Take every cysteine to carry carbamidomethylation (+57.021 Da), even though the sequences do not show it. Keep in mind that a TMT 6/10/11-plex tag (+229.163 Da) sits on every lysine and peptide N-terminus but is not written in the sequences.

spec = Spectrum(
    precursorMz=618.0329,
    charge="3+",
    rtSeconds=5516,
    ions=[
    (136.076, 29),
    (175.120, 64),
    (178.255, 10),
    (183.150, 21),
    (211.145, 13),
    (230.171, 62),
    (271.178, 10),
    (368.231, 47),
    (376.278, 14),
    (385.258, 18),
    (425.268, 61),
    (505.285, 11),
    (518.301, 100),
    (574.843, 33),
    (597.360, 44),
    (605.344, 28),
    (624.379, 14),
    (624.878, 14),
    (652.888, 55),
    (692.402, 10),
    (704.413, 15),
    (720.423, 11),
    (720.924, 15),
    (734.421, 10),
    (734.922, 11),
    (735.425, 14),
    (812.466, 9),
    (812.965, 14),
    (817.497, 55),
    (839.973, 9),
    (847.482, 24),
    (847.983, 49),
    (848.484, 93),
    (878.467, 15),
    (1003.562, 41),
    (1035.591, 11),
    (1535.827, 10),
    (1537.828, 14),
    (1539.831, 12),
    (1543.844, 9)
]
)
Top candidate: FKDADLVGYPLR (near certain, 99%)
Chemical formula: C81[13C]8H140N18[15N]2O22; Error: +5.9 ppm; Matched intensity: 66%; Bonds covered: 7 of 11; Organism: Desulfitobacterium hafniense; Residues the ladder does not order: F1-D3, A4-D5, P10-L11
Matched peaks:
imm(Y) 136.08
y1 175.12
internal PL-CO 183.15
internal PL 211.15
intact tag 230.17
y2-NH3 271.18
y3-NH3 368.23
y3 385.26
b3++ 425.27
b5++ 518.30
b6++ 574.84
y5 605.34
b7++ 624.38
b7++ isotope 624.88
b8++ 652.89
y6 704.41
b9++ 734.42
b9++ isotope 734.92
b9++ 2nd isotope 735.43
y7 817.50
y9 1003.56
b5 1035.59

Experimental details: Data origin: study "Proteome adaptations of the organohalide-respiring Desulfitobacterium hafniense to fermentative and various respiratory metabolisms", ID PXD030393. Sample organism: Desulfitobacterium hafniense DCB-2. Digestion enzyme: trypsin. Tandem mass spectra were obtained on Orbitrap Fusion Lumos by means of HCD fragmentation.